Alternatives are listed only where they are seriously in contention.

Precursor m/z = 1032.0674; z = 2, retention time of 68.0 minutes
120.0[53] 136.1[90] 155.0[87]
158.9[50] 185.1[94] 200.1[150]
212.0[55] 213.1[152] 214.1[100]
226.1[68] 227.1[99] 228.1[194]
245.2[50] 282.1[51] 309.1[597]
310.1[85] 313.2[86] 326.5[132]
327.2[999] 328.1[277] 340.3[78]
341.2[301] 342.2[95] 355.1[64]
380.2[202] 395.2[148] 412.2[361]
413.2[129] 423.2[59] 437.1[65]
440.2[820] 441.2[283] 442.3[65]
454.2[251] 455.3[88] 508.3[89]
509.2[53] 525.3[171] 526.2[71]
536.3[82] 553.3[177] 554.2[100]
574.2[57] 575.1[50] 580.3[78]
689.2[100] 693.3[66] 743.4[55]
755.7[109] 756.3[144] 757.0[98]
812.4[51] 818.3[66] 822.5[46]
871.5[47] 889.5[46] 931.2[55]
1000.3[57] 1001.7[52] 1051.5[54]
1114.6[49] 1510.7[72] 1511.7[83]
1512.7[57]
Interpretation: LVNLLPQSFNDELSLAPGK[Label:13C(6)15N(2)]
Confidence: 0.99
Molecular formula: C87[13C]6H151N21[15N]2O29
Monoisotopic mass: 2062.1190 Da
Bond coverage: 12 of 18
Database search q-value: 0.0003
Source protein: Protein SSD1 (SSD1, P24276)
Position in protein: 760-778
Protein's organism: Saccharomyces cerevisiae
Measured neutral mass: 2062.120 Da
Interpreted peaks: 155.0 y1, 212.0 y2, 309.1 y3, 380.2 y4, 580.3 y6, 693.3 y7, 822.5 y8, 1051.5 y10, 1510.7 y14, 756.3 y14++, 812.4 y15++, 213.1 b2, 327.2 b3, 440.2 b4, 553.3 b5, 423.2 b4-NH3, 536.3 b5-NH3, 185.1 a2, 412.2 a4, 525.3 a5, 120.0 immonium F, 441.2 b4 iso1, 1511.7 y14 iso1

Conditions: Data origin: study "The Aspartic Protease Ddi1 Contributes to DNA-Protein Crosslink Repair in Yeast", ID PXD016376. Sample from Saccharomyces cerevisiae. The study asks whether the conserved aspartic protease Ddi1 helps repair DNA-protein crosslinks in budding yeast. Chromatin from yeast lacking WSS1 and DDI1, complemented with either wild-type DDI1 or the protease-dead ddi1-D220A and treated with hydroxyurea, was compared by SILAC proteomics. Proteins were cut into peptides with trypsin. Acquisition details: instrument Orbitrap Fusion, fragmentation HCD. Fragments were measured at unit resolution, so match them within 0.5 m/z.